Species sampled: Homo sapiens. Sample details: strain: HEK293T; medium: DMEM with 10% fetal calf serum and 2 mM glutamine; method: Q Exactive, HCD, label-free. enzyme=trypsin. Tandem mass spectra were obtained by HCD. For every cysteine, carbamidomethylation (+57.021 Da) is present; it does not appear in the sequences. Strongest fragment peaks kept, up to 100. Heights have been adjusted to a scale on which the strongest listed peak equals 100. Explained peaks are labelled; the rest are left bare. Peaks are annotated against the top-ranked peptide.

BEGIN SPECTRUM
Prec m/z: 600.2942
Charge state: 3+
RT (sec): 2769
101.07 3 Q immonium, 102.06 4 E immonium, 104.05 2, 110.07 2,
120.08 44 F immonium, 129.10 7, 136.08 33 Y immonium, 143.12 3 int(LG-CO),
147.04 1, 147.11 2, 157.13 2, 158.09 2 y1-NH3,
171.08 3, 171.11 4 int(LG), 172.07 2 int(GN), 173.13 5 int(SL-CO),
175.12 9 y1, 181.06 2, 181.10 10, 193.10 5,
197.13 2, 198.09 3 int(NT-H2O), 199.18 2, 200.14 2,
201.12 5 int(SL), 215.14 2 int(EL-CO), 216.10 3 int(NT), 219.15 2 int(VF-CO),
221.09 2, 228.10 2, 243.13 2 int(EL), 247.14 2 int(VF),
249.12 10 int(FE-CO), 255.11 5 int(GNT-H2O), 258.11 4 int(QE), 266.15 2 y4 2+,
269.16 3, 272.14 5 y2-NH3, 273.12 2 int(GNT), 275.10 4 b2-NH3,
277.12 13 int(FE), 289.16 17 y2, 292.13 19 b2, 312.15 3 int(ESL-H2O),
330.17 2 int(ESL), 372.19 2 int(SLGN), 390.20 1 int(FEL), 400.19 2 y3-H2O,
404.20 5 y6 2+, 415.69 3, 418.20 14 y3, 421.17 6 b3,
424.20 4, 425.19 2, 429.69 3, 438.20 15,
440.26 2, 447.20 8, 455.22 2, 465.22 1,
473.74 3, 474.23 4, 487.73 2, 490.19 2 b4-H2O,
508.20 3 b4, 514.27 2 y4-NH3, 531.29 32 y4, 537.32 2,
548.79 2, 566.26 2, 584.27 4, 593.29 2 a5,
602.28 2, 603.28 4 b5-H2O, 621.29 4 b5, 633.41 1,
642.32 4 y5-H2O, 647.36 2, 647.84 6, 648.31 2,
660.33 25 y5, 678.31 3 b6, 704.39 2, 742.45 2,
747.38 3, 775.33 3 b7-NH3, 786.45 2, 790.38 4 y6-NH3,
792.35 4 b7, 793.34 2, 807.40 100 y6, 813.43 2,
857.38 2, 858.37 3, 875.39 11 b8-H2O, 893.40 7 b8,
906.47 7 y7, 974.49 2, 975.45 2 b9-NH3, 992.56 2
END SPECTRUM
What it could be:
#1 YQESLGNTVFELENR, probability 0.99
Formula: C78H119N21O28; Monoisotopic mass: 1797.8533 Da; Precursor error: +4.1 ppm; Matched intensity: 77%; Cleavages seen: 13 of 14; Protein match: E3 ubiquitin-protein ligase Praja-2 (PJA2, O43164); Precursor neutral mass: 1797.861 Da; Order not fixed by the main ion series: Y1-Q2